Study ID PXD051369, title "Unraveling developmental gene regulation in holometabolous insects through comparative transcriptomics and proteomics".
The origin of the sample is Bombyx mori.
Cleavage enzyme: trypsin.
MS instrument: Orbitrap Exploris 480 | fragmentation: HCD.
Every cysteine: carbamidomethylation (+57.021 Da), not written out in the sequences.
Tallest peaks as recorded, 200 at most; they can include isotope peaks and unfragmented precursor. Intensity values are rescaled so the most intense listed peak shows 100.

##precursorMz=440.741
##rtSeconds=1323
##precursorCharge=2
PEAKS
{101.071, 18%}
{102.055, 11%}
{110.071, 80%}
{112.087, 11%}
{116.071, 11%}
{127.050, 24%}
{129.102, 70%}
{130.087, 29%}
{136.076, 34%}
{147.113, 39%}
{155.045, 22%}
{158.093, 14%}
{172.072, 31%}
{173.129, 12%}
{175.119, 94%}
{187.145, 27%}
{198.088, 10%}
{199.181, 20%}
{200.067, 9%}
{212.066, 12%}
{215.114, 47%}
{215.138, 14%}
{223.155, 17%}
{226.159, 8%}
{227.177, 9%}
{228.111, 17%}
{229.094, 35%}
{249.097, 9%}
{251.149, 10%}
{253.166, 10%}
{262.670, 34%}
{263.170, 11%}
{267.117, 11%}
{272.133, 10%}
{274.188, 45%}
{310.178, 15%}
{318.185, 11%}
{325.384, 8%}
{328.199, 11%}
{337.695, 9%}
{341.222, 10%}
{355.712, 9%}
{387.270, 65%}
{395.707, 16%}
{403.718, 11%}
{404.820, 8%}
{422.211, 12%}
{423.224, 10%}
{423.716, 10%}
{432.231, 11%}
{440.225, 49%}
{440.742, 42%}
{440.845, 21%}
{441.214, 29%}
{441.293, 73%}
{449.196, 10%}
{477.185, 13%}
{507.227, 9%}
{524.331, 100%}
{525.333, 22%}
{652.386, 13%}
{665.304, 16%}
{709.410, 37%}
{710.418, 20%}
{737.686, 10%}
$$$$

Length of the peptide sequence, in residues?
8 residues long.

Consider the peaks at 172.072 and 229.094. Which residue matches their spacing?
A difference of 57.022 is observed; it matches glycine (G), residue mass 57.021.

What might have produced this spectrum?
GNGQHIVR (high)

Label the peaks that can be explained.
524.331 y4 | 175.119 y1 | 110.071 imm H | 387.270 y3 | 274.188 y2 | 440.742 parent++ | 709.410 y6 | 229.094 b3 | 262.670 y4++ | 172.072 b2 | 155.045 b2-NH3 | 525.333 y4 isotope | 710.418 y6 isotope | 101.071 imm Q | 223.155 HI-CO internal | 158.093 y1-NH3 | 652.386 y5 | 477.185 b5-NH3 | 212.066 b3-NH3 | 403.718 y7-NH3++ | 263.170 y4++ isotope | 318.185 y5-NH3++ | 432.231 parent-NH3++ | 112.087 imm R-NH3 | 251.149 HI internal

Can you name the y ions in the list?
y1, y2, y3, y4, y5 and y6.

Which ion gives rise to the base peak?
m/z 524.331 is y4: the last 4 residues (HIVR), charge 1+.

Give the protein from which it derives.
Low molecular mass lipoprotein PBMHPC-21 (P09337), residues 90 to 97; it is shared, with other genes numbering 2.

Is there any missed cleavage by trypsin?
None present.